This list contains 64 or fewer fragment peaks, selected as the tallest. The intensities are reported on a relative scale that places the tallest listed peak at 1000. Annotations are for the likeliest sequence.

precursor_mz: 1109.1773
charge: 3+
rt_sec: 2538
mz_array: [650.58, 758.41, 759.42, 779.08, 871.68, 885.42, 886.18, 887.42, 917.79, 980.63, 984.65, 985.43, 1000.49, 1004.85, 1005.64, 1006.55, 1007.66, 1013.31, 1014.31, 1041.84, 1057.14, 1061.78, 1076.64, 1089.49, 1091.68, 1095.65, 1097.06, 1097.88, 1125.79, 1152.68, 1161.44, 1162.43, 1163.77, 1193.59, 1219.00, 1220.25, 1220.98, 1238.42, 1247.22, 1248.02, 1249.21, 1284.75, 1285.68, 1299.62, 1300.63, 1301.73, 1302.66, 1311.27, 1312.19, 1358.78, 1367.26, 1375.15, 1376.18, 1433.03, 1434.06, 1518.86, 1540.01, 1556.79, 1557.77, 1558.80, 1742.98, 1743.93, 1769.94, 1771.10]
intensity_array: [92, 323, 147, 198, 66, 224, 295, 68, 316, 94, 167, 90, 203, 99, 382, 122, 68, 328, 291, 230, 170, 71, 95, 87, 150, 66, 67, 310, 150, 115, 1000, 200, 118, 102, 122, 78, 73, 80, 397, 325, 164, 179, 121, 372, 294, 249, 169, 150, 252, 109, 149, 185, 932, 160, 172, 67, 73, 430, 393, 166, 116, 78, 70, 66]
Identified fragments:
758.41 → y7
1000.49 → y10
1299.62 → y13
650.58 → y13 2+
1556.79 → y16
779.08 → y16 2+
1742.98 → y18
984.65 → y20 2+
1013.31 → y21 2+
1097.06 → y23 2+
1125.79 → y24 2+
1161.44 → y25 2+
1219.00 → y26 2+
1247.22 → y27 2+
1311.27 → y28 2+
1375.15 → y30 2+
1433.03 → y31 2+
1005.64 → b11
1076.64 → b12
1358.78 → b16
1769.94 → b20
885.42 → b20 2+
1163.77 → b26 2+
1220.98 → b27 2+
1284.75 → b29 2+
1434.06 → b32 2+
1061.78 → b24-H2O 2+
1518.86 → b34-H2O 2+
759.42 → y7 13C
1006.55 → b11 13C
1300.63 → y13 13C
1557.77 → y16 13C
1743.93 → y18 13C
1771.10 → b20 13C
Sequences that fit:
  GFSGLDGAKGDAGPAGPKGEP(+15.99)GSP(+15.99)GENGAP(+15.99)GQMGPR (prob. 0.65)
  GFSGLDGAKGDAGPAGPKGEP(+15.99)GSP(+15.99)GENGAPGQM(+15.99)GPR (prob. 0.05)

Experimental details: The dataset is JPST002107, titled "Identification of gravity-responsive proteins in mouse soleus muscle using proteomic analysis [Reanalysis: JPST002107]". The sample material stems from Mus musculus. Conditions of this sample: strain: C57BL/6J; material: soleus muscle; treatment: hypergravity. The digest was prepared with trypsin. MS used: LTQ Orbitrap Elite. Fragment m/z values are accurate only to about 0.5.